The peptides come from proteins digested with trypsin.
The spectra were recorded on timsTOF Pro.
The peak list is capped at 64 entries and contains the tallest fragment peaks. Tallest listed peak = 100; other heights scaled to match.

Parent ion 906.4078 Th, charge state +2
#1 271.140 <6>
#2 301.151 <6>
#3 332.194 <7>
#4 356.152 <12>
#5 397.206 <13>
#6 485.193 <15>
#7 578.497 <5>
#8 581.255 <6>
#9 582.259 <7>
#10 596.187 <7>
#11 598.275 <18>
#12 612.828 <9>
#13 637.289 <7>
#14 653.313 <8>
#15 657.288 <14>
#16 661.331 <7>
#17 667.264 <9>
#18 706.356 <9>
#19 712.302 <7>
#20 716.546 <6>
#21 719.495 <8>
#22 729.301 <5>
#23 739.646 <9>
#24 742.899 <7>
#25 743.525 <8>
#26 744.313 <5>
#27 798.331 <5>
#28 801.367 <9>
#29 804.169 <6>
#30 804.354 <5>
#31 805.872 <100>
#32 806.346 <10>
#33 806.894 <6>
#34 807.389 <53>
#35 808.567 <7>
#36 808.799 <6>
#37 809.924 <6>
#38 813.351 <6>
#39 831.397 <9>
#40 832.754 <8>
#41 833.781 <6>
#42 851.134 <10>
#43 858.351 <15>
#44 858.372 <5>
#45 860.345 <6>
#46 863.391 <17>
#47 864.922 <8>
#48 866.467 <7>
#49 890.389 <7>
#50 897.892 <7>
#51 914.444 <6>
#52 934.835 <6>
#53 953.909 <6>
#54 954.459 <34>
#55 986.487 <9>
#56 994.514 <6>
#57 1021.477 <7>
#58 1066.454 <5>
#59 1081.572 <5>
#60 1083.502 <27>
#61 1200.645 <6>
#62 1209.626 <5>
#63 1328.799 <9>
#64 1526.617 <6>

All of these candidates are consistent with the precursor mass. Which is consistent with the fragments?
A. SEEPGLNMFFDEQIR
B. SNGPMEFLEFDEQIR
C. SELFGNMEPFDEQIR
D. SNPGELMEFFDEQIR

D, which is SNPGELMEFFDEQIR.

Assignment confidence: 99%
Explained peaks:
- 807.389: y6
- 954.459: y7
- 1083.502: y8
- 805.872: y13^2+
- 356.152: b4
- 485.193: b5
- 598.275: b6
- 858.351: b8
- 581.255: b6-17
- 271.140: a3
- 897.892: precursor-17^2+
- 397.206: internal PGEL
- 657.288: internal PGELME